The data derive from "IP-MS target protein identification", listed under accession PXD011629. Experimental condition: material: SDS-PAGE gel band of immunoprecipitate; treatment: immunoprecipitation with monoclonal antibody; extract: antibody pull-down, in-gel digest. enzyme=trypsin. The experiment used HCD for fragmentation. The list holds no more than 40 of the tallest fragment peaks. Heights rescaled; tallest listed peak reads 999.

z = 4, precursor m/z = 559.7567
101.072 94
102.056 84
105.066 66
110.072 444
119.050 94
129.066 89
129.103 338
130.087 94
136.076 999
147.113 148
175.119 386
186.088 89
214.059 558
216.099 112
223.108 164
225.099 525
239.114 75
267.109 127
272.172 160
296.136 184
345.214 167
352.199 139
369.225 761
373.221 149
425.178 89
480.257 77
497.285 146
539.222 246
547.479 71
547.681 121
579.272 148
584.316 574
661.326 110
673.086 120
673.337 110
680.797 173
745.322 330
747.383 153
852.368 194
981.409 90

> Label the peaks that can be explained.
y1 175.119, y2 272.172, y3 369.225, y4 497.285, y5 584.316, y6 747.383, b2 225.099, b3 296.136, b4 425.178, b5 539.222, b13^2+ 680.797, b14^2+ 745.322, y3-17 352.199, y4-17 480.257, internal SQ 216.099, immonium Q 101.072, immonium E 102.056, immonium H 110.072, immonium Y 136.076

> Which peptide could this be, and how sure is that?
SHAENPTASHVDNEYSQPPR, confident, 99%

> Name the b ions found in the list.
b2, b3, b4, b5, b13 and b14.

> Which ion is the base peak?
m/z 136.076 is immonium Y: the immonium ion of tyrosine.

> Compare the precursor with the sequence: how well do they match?
The deviation from the calculated m/z of 559.7558 is +1.6 ppm.